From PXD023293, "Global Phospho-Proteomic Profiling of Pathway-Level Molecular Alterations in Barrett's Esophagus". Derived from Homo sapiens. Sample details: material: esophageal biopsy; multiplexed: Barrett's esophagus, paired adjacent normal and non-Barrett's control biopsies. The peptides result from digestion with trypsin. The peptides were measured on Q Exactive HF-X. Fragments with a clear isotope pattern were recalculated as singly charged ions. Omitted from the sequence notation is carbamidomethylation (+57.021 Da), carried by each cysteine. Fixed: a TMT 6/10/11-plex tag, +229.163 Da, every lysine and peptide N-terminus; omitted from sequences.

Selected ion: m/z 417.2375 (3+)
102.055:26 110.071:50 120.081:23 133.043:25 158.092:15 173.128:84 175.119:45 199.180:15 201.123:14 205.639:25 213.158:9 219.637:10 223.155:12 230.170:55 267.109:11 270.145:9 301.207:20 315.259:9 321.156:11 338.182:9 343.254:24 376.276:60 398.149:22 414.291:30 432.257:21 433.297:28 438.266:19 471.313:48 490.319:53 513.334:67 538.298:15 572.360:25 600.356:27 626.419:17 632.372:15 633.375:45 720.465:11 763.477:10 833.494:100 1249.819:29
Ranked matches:
1) LAGECGGK (99%)
Elemental formula: C47[13C]8H94N12[15N]2O16S
Theoretical neutral mass: 1248.6902 Da
Precursor mass error: +0.4 ppm
Intensity explained: 36%
Cleavages seen: 7 of 7
Taxon: Homo sapiens
Fragment assignments: 102.055 = imm(E), 133.043 = imm(C(cam)), 230.170 = tag ion, 315.259 = a_1, 343.254 = b_1, 376.276 = y_1, 414.291 = b_2, 433.297 = y_2, 471.313 = b_3, 490.319 = y_3, 572.360 = a_4, 600.356 = b_4